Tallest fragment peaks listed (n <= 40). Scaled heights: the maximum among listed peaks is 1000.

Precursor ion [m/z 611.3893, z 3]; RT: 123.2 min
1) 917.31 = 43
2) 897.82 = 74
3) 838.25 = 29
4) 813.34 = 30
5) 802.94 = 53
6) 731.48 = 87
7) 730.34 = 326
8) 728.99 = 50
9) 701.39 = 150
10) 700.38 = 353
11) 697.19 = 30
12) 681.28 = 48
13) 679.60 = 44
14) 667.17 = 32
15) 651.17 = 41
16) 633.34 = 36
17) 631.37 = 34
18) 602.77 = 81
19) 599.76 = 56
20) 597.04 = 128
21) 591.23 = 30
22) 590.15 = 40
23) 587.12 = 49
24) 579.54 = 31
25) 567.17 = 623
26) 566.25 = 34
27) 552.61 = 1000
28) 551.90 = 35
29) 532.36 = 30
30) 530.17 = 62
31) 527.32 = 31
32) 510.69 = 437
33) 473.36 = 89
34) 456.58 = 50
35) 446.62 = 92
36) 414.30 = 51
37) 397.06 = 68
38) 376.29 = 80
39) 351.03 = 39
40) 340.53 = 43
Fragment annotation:
y1 +K(tmt)	376.29
y3 +GV	532.36
y5 +PA	700.38
b2 +(tmt)-LA	414.30
b7²⁺	446.62
b8²⁺ +Q	510.69
b9²⁺ +L	567.17
b13²⁺	728.99
y5+i	701.39
Shortlist:
#1 (tmt)-LAAGHLVQLPAGVK(tmt) (99%)
Modified residues: a TMT 6/10/11-plex tag on the N-terminus and a TMT 6/10/11-plex tag on K14; Chemical formula: C79[13C]8H148N20[15N]2O20; Calculated monoisotopic mass: 1831.1449 Da; Error: +0.6 ppm; Intensity explained: 40%; Cleavages seen: 6 of 13; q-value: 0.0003; Protein: Lanosterol 14-alpha demethylase (CYP51A1, Q16850); Order taken from the database: L1-A2, A3-V7, P10-A11, G12-V13

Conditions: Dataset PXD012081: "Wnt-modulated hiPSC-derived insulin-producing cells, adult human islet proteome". The sample material stems from Homo sapiens. Cleavage enzyme: trypsin. Acquisition details: instrument Orbitrap Fusion, fragmentation CID. Low-resolution MS/MS; allow 0.5 m/z on fragment masses.